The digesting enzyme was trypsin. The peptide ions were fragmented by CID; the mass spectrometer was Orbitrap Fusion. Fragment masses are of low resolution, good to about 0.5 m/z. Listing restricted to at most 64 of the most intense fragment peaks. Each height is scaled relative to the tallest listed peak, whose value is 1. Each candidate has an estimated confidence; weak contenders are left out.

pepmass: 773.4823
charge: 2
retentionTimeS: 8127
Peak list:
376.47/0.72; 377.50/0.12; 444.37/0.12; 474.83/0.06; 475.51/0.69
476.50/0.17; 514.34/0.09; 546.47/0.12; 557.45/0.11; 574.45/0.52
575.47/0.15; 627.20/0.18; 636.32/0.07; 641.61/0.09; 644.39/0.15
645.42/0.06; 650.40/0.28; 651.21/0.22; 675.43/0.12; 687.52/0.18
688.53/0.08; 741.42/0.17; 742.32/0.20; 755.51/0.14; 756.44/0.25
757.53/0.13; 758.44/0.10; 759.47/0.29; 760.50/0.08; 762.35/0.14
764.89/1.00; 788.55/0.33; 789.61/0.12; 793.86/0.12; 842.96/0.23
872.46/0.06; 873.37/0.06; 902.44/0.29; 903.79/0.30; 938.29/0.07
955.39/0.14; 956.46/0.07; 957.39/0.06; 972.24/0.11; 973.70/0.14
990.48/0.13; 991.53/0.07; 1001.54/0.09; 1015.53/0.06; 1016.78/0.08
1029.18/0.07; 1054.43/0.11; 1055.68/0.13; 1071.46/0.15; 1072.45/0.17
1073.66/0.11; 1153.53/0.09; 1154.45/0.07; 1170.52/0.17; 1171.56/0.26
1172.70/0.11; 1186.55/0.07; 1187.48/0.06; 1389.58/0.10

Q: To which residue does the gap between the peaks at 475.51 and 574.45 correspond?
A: The step is 98.94; valine (V) has residue mass 99.07 and matches it.

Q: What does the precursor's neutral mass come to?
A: Result 1544.950 Da; calc: (m/z − 1.00728) × 2.

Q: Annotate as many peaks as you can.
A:
376.47 y1+ +K[+229.1629]
475.51 y2+ +V
574.45 y3+ +V
687.52 y4+ +L
788.55 y5+ +T
902.44 y6+ +N
1015.53 y7+ +L
650.40 y10++ +IGN
644.39 b6+
1071.46 b10+
1170.52 b11+ +V
557.45 y3-NH3+
514.34 b5-NH3+
741.42 b7-NH3+
764.89 precursor-H2O++
377.50 y1+ 13C
476.50 y2+ 13C
575.47 y3+ 13C
645.42 b6+ 13C
688.53 y4+ 13C
789.61 y5+ 13C

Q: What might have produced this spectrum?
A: VFIGNLNTLVVK[+229.1629] (0.99)

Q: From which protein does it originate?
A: Heterogeneous nuclear ribonucleoproteins C1/C2 (Hnrnpc, Q9Z204), residues 18 to 29.

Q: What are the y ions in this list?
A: y1, y2, y3, y4, y5, y6, y7 and y10.

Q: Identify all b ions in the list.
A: b6, b10 and b11.

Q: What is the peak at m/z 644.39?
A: The ion at m/z 644.39 is b6+, corresponding to the first 6 residues (VFIGNL), charge 1+.